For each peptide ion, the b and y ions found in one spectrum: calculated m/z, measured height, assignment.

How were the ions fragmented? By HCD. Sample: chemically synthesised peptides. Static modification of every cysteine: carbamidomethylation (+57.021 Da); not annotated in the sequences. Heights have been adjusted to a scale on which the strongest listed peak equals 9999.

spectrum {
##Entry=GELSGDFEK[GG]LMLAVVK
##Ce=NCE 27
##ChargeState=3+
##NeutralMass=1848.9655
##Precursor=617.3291
Peak m/z	RelativeIntensity	Annotation
147.113	800	y1+
173.128	500	y3++
187.071	4299	b2+
246.181	1200	y2+
300.155	1300	b3+
345.250	900	y3+
416.287	1100	y4+
508.320	900	y8++
529.371	2500	y5+
539.246	400	b9++
646.376	900	y10++
660.411	2600	y6+
703.889	600	y11++
732.400	3501	y12++
773.495	2400	y7+
775.916	8598	y13++
832.458	9999	y14++
1077.485	700	b9+
}

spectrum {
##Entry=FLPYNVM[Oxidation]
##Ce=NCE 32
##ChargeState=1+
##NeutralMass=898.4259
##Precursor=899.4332
Peak m/z	RelativeIntensity	Annotation
166.053	5497	y1+
261.160	2400	b2+
265.122	3501	y2+
358.213	800	b3+
379.165	3300	y3+
521.276	200	b4+
542.228	1000	y4+
635.319	200	b5+
639.281	9999	y5+
734.387	400	b6+
752.365	400	y6+
}

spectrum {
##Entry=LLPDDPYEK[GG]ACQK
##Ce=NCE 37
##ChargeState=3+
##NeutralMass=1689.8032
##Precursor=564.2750
Peak m/z	RelativeIntensity	Annotation
147.113	3100	y1+
227.175	4299	b2+
275.171	1700	y2+
435.202	5800	y3+
506.239	9799	y4+
569.271	6000	y8++
732.825	2199	y11++
748.377	7900	y5+
877.420	5800	y6+
1040.483	4499	y7+
1137.536	9999	y8+
1252.563	2199	y9+
1367.590	2199	y10+
}

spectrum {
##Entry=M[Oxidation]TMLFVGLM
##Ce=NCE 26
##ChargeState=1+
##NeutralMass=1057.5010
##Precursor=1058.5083
Peak m/z	RelativeIntensity	Annotation
249.090	900	b2+
380.131	4099	b3+
419.232	600	y4+
493.215	7997	b4+
566.301	1300	y5+
640.283	9999	b5+
679.385	800	y6+
739.352	7797	b6+
796.373	5400	b7+
909.457	5000	b8+
}

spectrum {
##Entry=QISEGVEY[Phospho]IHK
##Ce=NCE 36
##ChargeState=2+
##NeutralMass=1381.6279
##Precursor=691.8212
Peak m/z	RelativeIntensity	Annotation
147.113	6201	y1+
242.150	3300	b2+
284.172	9999	y2+
329.182	900	b3+
397.256	2700	y3+
463.213	1899	y7++
618.768	800	b10++
640.285	4399	y4+
769.328	7299	y5+
868.396	2400	y6+
925.418	8197	y7+
1054.460	600	y8+
1141.493	7402	y9+
}

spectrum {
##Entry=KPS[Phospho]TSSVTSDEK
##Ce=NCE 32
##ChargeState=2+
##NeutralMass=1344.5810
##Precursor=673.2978
Peak m/z	RelativeIntensity	Annotation
147.113	3701	y1+
226.155	9999	b2+
276.155	4099	y2+
478.214	2099	y4+
579.262	2600	y5+
609.250	1500	y11++
767.333	1500	b7+
852.395	1100	y8+
953.442	2199	y9+
1070.440	2600	b10+
1120.441	3200	y10+
}

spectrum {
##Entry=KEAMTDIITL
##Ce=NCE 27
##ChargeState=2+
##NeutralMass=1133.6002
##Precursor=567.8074
Peak m/z	RelativeIntensity	Annotation
132.102	1999	y1+
233.150	8500	y2+
329.182	100	b3+
346.234	400	y3+
395.194	600	b7++
451.736	400	b8++
460.222	300	b4+
502.260	2700	b9++
561.270	300	b5+
676.297	1300	b6+
789.381	6298	b7+
902.465	9999	b8+
1003.513	2099	b9+
}

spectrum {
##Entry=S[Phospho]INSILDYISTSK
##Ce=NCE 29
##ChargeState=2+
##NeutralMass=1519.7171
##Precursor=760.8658
Peak m/z	RelativeIntensity	Annotation
147.113	300	y1+
234.145	500	y2+
281.090	600	b2+
335.193	700	y3+
395.133	600	b3+
422.225	2400	y4+
482.165	500	b4+
535.309	900	y5+
620.825	200	y11++
698.372	1400	y6+
813.399	3401	y7+
926.483	9999	y8+
1039.567	2400	y9+
1126.599	3798	y10+
1240.642	2300	y11+
}

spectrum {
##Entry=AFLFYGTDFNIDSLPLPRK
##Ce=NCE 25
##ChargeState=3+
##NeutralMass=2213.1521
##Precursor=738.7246
Peak m/z	RelativeIntensity	Annotation
147.113	100	y1+
219.113	4199	b2+
305.705	200	y5++
332.197	4199	b3+
400.267	800	y3+
479.265	800	b4+
513.351	200	y4+
576.840	100	y10++
610.404	2199	y5+
642.329	500	b5+
650.375	700	y11++
707.888	500	y12++
723.488	200	y6+
758.412	1000	y13++
786.923	7797	y14++
810.520	800	y7+
868.454	9999	y15++
925.547	900	y8+
941.989	7499	y16++
998.531	3100	y17++
1038.631	400	y9+
1152.674	300	y10+
1299.742	300	y11+
}

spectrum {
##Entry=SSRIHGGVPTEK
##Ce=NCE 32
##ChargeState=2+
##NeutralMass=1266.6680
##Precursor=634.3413
Peak m/z	RelativeIntensity	Annotation
147.113	3501	y1+
276.155	1800	y2+
331.172	800	b3+
348.183	800	b7++
397.717	2500	b8++
474.256	7001	y4+
496.767	800	b10++
561.289	1899	b11++
581.315	2400	b5+
687.367	1400	y7+
695.358	900	b7+
794.427	9999	b8+
824.426	900	y8+
1121.570	1700	b11+
}

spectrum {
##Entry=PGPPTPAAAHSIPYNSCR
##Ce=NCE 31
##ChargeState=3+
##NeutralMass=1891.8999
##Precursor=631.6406
Peak m/z	RelativeIntensity	Annotation
155.081	2400	b2+
175.119	300	y1+
252.134	600	b3+
349.187	200	b4+
398.674	1800	y6++
449.233	800	b10++
450.235	400	b5+
455.216	200	y7++
492.749	1100	b11++
536.225	500	y4+
567.261	300	y9++
638.299	200	y11++
699.288	600	y5+
722.344	2700	y13++
760.399	600	b9+
772.867	600	y14++
796.341	9999	y6+
821.394	2300	y15++
869.920	1100	y16++
898.431	1700	y17++
909.425	900	y7+
996.457	1899	y8+
1133.516	600	y9+
1204.553	400	y10+
1275.590	200	y11+
1443.680	200	y13+
}

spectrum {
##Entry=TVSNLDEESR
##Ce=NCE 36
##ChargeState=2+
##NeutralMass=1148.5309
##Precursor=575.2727
Peak m/z	RelativeIntensity	Annotation
175.119	600	y1+
201.123	2099	b2+
262.151	1500	y2+
288.155	300	b3+
391.194	700	y3+
520.236	2400	y4+
635.263	2700	y5+
748.347	1600	y6+
862.390	1200	y7+
949.422	9999	y8+
1048.491	100	y9+
}

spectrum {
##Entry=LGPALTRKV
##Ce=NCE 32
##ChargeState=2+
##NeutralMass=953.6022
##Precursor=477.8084
Peak m/z	RelativeIntensity	Annotation
171.113	500	b2+
246.181	200	y2+
268.166	400	b3+
308.711	200	y5++
339.203	400	b4+
344.229	300	y6++
392.756	9999	y7++
402.282	400	y3+
421.266	5898	y8++
503.330	2900	y4+
616.414	4499	y5+
687.451	5000	y6+
784.504	1700	y7+
841.525	2099	y8+
}